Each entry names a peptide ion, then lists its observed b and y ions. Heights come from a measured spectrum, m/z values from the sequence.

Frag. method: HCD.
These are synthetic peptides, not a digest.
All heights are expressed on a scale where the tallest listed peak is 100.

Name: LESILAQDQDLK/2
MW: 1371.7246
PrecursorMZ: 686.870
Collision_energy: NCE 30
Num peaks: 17
147.1128 9 y1
243.1339 56 b2
260.1969 11 y2
330.1660 43 b3
375.2238 7 y3
443.2500 11 b4
465.7482 4 y8^2
503.2824 12 y4
618.3093 20 y5
627.3712 1 b6
746.3679 28 y6
817.4050 100 y7
930.4891 92 y8
1043.5731 17 y9
1113.5422 3 b10
1130.6052 62 y10
1259.6478 6 y11

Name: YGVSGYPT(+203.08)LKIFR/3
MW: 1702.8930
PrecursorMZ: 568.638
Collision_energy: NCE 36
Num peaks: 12
175.1190 18 y1
221.0921 100 b2
320.1605 12 b3
322.1874 9 y2
407.1925 7 b4
435.2714 20 y3
464.2140 10 b5
563.3664 22 y4
627.2773 2 b6
676.4504 17 y5
742.4114 2 y11^2
1077.6302 11 y7

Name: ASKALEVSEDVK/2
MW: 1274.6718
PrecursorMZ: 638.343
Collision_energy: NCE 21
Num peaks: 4
246.1812 100 y2
559.3086 50 y10^2
989.5150 50 y9
1030.5051 50 b10

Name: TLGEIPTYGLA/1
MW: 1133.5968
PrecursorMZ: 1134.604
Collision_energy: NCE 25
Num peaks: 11
401.2031 7 b4
423.2238 3 y4
514.2871 9 b5
611.3399 1 b6
621.3243 100 y6
712.3876 3 b7
734.4083 7 y7
875.4509 14 b8
920.4724 3 y9
932.4724 9 b9
1045.5564 11 b10

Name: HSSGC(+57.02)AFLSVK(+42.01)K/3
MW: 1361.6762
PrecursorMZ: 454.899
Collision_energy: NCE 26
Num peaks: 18
147.1128 11 y1
225.0982 3 b2
252.1630 1 y4^2
265.0948 10 b5^2
300.6134 11 b6^2
308.7050 5 y5^2
317.2183 34 y2
369.1517 4 b4
374.1476 6 b7^2
416.2867 16 y3
503.3188 97 y4
529.1824 31 b5
600.2195 100 b6
616.4028 69 y5
747.2879 48 b7
763.4713 18 y6
834.5084 4 y7
860.3719 2 b8

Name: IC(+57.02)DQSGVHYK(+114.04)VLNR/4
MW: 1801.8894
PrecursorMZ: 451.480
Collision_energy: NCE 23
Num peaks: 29
175.1190 4 y1
201.6266 2 y3^2
251.1608 1 y4^2
274.1220 20 b2
289.1619 19 y2
348.5297 2 y7^3
372.2298 2 y5^2
389.1489 5 b3
402.2459 48 y3
429.5703 3 y10^3
434.8680 8 b10^3
449.1978 2 b8^2
453.7614 3 y6^2
467.8908 9 b11^3
472.2565 3 y11^3
501.3144 16 y4
505.5855 5 b12^3
510.5988 10 y12^3
517.2075 9 b4
522.2909 16 y7^2
563.9424 100 y13^3
571.8251 17 y8^2
600.3358 44 y9^2
643.8518 46 y10^2
651.7984 4 b10^2
701.3326 4 b11^2
707.8811 8 y11^2
765.3946 3 y12^2
906.5156 3 y6

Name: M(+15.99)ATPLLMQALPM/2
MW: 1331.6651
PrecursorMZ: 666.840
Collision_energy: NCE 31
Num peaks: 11
150.0583 3 y1
219.0798 7 b2
247.1111 100 y2
320.1275 4 b3
360.1952 3 y3
530.2643 3 b5
643.3484 10 b6
774.3889 4 b7
902.4474 4 b8
973.4846 9 b9
1086.5686 4 b10

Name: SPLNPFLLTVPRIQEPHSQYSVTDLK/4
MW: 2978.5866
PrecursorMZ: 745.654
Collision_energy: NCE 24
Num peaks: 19
147.1128 5 y1
185.0921 18 b2
260.1969 41 y2
298.1761 18 b3
412.2191 50 b4
413.2213 9 y7^2
637.8224 64 y11^2
737.7305 5 y19^3
824.4479 9 y21^3
825.4352 9 y7
853.4854 27 b15^2
856.7989 100 y22^3
894.8132 23 y23^3
907.4730 18 b24^3
932.5079 9 y24^3
949.4919 5 y16^2
1040.5259 5 y9
1049.5500 9 y18^2
1106.0920 5 y19^2